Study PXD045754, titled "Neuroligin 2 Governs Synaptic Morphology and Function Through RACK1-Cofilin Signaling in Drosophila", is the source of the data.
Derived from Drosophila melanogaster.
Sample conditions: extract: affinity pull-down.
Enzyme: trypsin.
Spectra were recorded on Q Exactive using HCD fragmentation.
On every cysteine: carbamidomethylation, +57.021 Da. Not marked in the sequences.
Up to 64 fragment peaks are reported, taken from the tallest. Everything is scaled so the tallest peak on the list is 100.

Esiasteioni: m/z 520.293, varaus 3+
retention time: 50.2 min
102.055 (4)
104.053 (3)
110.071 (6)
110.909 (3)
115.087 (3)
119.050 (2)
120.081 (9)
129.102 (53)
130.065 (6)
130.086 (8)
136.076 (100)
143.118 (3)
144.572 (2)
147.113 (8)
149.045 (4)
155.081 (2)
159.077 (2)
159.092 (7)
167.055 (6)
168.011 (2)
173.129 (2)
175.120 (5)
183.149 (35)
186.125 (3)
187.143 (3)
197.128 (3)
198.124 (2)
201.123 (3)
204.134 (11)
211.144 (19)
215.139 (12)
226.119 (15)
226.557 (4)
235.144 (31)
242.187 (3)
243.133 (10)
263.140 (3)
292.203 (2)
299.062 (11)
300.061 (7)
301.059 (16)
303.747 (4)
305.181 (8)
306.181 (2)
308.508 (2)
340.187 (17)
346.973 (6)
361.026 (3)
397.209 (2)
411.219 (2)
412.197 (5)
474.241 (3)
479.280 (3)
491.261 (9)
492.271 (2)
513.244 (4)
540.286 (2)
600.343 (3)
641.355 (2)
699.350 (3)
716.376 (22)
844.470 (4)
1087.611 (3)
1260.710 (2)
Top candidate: VYPLEIKPQWTGK
Confidence: high
Alternative assignments: n/a
Modifications: none
Theoretical neutral mass: 1557.8555 Da
Share of listed intensity explained: 74%
Bond coverage: 9 of 12
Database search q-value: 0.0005
From protein: Fat body protein 2 (Pdh, Q9VV42)
Order not shown by the fragments: V1-Y2, L4-E5, P8-Q9
Fragment ions: 147.113 is y1 | 204.134 is y2 | 305.181 is y3 | 491.261 is y4 | 716.376 is y6 | 844.470 is y7 | 479.280 is y8(2+) | 600.343 is y10(2+) | 263.140 is b2 | 129.102 is y1-H2O | 130.086 is y1-NH3 | 186.125 is y2-H2O | 699.350 is y6-NH3 | 235.144 is a2 | 159.077 is int. TG | 183.149 is int. PL-CO | 198.124 is int. PQ-CO | 211.144 is int. PL | 215.139 is int. LE-CO | 226.119 is int. PQ | 242.187 is int. IK | 243.133 is int. LE | 340.187 is int. PLE | 412.197 is int. PQW | 513.244 is int. PQWT | 102.055 is imm. E | 136.076 is imm. Y | 159.092 is imm. W